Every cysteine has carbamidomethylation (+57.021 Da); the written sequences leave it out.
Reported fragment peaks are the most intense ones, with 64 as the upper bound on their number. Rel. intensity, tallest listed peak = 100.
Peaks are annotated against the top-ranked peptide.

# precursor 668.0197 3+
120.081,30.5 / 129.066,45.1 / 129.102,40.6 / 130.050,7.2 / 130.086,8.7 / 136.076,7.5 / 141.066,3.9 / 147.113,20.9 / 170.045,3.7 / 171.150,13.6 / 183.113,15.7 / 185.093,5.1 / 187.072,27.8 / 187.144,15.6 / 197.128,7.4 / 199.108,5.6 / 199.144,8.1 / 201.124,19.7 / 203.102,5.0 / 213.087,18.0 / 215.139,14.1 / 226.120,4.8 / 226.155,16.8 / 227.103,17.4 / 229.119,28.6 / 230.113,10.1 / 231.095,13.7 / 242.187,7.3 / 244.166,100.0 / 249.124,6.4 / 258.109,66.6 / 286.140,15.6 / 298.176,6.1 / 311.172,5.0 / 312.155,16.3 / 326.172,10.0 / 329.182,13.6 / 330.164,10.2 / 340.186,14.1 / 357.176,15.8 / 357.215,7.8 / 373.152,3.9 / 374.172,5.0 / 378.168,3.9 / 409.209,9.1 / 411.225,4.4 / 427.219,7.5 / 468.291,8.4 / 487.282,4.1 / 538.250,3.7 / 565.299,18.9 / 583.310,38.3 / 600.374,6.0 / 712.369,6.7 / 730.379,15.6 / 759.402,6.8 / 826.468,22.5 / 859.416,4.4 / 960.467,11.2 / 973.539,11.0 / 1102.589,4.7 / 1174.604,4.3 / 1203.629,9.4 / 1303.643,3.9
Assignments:
147.113	y_1 +K
244.166	y_2 +P
487.282	y_4 +KD
600.374	y_5 +L
826.468	y_7 +PE
973.539	y_8 +F
1102.589	y_9 +E
1203.629	y_10 +T
129.066	b_2 +AG
258.109	b_3 +E
357.176	b_4 +V
129.102	y_1-H2O
130.086	y_1-NH3
226.155	y_2-H2O
230.113	a_3
329.182	a_4
286.140	internal GEV
312.155	internal VET-H2O
330.164	internal VET
340.186	internal PEL
357.215	internal LKD
374.172	internal EFP
378.168	internal TEF
583.310	internal PELKD
120.081	imm F
ID: AGEVVETLTEFPELKDPK - 99%
Chemical formula: C90H144N20O31
Theoretical neutral mass: 2001.0306 Da
Backbone bonds with an ion: 11 of 17
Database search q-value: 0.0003
Protein match: V-type ATP synthase alpha chain (atpA, Q73M28)
Residues: 270-287
Order taken from the database: A1-G2, V5-L8, P12-E13, K15-D16

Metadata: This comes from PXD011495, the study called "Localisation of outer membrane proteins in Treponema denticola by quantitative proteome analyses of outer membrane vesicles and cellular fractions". The analysed material came from Treponema denticola ATCC 35405. Recorded for this sample: strain: ATCC 35405. The peptides come from proteins digested with trypsin. Mass spectrometer: Q Exactive. Fragmentation method: HCD.